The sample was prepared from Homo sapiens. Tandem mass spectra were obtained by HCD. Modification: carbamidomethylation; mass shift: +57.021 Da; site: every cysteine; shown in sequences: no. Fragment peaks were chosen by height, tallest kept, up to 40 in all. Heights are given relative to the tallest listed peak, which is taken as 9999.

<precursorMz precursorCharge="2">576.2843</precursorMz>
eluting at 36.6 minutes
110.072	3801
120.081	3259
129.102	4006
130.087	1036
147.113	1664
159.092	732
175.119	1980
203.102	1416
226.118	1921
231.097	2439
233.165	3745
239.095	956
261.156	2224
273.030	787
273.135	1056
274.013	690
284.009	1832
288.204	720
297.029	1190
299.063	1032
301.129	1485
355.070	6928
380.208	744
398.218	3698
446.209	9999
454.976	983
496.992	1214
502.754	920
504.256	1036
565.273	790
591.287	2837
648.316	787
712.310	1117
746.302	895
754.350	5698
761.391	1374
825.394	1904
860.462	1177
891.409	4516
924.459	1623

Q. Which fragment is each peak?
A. 110.072 = H immonium | 120.081 = F immonium | 129.102 = y1-H2O | 130.087 = y1-NH3 | 147.113 = y1 | 159.092 = W immonium | 233.165 = a2 | 261.156 = b2 | 273.135 = internal HY-CO | 301.129 = internal HY | 380.208 = b3-H2O | 398.218 = b3 | 446.209 = b7++ | 502.754 = y8++ | 504.256 = y4 | 591.287 = y5 | 648.316 = b5 | 754.350 = y6 | 891.409 = b7

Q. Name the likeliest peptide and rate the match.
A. FIHYSGWNK
Probability: 0.99

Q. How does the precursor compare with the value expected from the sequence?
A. Computed m/z 576.2853, giving -1.7 ppm error.